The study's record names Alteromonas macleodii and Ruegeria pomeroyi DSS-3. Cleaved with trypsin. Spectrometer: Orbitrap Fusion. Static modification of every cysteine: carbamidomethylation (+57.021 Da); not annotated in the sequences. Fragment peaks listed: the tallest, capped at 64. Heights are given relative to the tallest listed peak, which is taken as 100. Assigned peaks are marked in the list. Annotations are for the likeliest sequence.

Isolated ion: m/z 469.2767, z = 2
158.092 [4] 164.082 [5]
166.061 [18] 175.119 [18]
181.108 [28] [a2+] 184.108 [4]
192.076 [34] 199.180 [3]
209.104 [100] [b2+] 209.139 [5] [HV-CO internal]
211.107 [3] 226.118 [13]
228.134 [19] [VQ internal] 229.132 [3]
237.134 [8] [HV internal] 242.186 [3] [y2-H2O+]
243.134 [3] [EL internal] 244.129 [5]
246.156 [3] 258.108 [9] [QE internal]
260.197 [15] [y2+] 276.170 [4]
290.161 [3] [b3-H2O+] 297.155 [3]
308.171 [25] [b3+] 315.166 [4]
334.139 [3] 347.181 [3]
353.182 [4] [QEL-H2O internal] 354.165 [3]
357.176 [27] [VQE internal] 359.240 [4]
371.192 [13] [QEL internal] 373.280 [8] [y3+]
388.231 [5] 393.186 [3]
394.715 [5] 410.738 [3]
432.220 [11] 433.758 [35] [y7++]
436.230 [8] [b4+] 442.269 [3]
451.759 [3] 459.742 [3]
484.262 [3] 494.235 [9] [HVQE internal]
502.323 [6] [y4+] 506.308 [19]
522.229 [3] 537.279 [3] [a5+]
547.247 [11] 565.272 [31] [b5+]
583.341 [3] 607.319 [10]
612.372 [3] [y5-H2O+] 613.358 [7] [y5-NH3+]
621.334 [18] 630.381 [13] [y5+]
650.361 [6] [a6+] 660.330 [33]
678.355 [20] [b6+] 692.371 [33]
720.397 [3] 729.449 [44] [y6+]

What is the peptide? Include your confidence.
AHVQELIK
Confidence: very strong

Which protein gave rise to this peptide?
Histone deacetylase family protein (SPO0250, Q5LX39, Ruegeria pomeroyi), residues 298 to 305.

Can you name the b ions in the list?
b2, b3, b4, b5 and b6.